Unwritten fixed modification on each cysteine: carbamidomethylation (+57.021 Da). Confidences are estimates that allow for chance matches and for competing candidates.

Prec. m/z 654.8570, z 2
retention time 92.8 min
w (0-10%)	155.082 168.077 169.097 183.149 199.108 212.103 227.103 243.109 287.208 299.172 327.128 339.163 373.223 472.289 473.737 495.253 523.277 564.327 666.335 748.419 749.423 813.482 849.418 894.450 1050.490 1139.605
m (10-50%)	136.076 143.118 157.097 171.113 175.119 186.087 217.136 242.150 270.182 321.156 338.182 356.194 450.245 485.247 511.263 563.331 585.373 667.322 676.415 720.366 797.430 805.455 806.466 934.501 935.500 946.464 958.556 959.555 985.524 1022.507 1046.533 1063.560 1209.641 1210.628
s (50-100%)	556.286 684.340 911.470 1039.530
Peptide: VGIQNLQAFYR
P(correct): 99%
Modified residues: none
Chemical formula: C60H93N17O16
Mass error: +0.6 ppm
Matched intensity: 58%
From protein: Peptidase M16-like protein, possible Zn-dependent (Rmet_5911, Q1LAQ6)
Location: 226-236
Precursor neutral mass: 1307.699 Da
Interpreted peaks: immonium Y 136.076 | internal GI-CO 143.118 | b2 157.097 | internal GI 171.113 | y1 175.119 | internal IQ 242.150 | internal QN 243.109 | b3 270.182 | internal GIQ 299.172 | y2-NH3 321.156 | y2 338.182 | internal IQN 356.194 | y3 485.247 | b5-NH3 495.253 | y4 556.286 | y5-NH3 667.322 | y5 684.340 | y6 797.430 | y7-NH3 894.450 | y7 911.470 | y8-NH3 1022.507 | y8 1039.530 | y10 1209.641

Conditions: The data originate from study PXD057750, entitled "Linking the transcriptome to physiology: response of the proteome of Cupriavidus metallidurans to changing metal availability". Species sampled: Cupriavidus metallidurans CH34. The sample: medium: Tris-buffered mineral salt medium with sodium gluconate. Digested with trypsin. The fragmentation method was HCD, and the measurements were made on Orbitrap Exploris 480.